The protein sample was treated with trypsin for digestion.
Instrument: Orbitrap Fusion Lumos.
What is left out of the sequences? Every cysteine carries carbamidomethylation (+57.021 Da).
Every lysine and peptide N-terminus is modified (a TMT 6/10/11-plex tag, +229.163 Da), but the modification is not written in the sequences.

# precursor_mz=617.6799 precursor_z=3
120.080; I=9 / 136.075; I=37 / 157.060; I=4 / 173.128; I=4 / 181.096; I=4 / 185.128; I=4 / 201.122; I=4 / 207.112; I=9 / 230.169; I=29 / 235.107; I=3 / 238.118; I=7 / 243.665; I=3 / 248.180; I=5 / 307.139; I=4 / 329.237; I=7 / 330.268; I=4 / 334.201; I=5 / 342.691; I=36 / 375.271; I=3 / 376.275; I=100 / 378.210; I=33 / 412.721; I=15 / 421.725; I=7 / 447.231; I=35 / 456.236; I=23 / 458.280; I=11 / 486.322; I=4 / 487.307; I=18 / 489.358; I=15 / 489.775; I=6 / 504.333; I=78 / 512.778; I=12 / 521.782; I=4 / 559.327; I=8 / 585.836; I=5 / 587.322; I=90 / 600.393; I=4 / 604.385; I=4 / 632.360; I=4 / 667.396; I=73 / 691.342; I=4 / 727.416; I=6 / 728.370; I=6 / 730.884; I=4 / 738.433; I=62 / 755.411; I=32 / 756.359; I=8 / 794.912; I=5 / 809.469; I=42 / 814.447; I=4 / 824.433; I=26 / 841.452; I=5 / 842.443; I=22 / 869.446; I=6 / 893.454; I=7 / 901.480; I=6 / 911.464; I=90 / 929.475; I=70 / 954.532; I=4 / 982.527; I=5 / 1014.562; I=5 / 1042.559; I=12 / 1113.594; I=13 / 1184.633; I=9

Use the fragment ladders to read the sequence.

The neutral mass of the precursor (m/z 617.6799, 3+) is 1850.018 Da.

y series, read from the C-terminus, starting from water plus a proton (19.018):
y1 376.275: +357.257 = K(+229.16)
y2 504.333: +128.058 = Q
y3 667.396: +163.063 = Y
y4 738.433: +71.037 = A
y5 809.469: +71.036 = A
MH+ minus the last y ion: 1041.56 = a gap that this step does not resolve

b series, N-terminal end first, starting from the mass of a proton (1.007):
b1 329.237: +328.230 = V with the terminal +229.16
b2 458.280: +129.043 = E
b3 587.322: +129.042 = E
b5 755.411: +168.089 = perhaps A + P (order unknown)
b6 842.443: +87.032 = S
b7 929.475: +87.032 = S
b8 1042.559: +113.084 = L/I
b9 1113.594: +71.035 = A
b10 1184.633: +71.039 = A
From the end of the b ladder to the whole peptide (MH+, less water): 648.38 = a gap that this step does not resolve

Putting the steps together: VEE<168.089>SSLAAYQK. This is not a full sequence. L stands for leucine or isoleucine, which have the same mass.

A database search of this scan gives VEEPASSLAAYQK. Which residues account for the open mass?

PA weighs 168.090, for the gap of 168.089.
The peptide's calculated mass is 1850.019 Da.

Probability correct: 99%
Fragment ions: 136.075 imm(Y), 173.128 int(SL-CO), 185.128 int(LA), 201.122 int(SL), 207.112 int(AY-CO), 230.169 whole tag, 235.107 int(AY), 329.237 b1, 334.201 y3++, 376.275 y1, 458.280 b2, 486.322 y2-H2O, 487.307 y2-NH3, 504.333 y2, 559.327 a3, 587.322 b3, 667.396 y3, 727.416 a5, 738.433 y4, 755.411 b5, 809.469 y5, 814.447 a6, 824.433 b6-H2O, 842.443 b6, 901.480 a7, 911.464 b7-H2O, 929.475 b7, 1014.562 a8, 1042.559 b8, 1113.594 b9, 1184.633 b10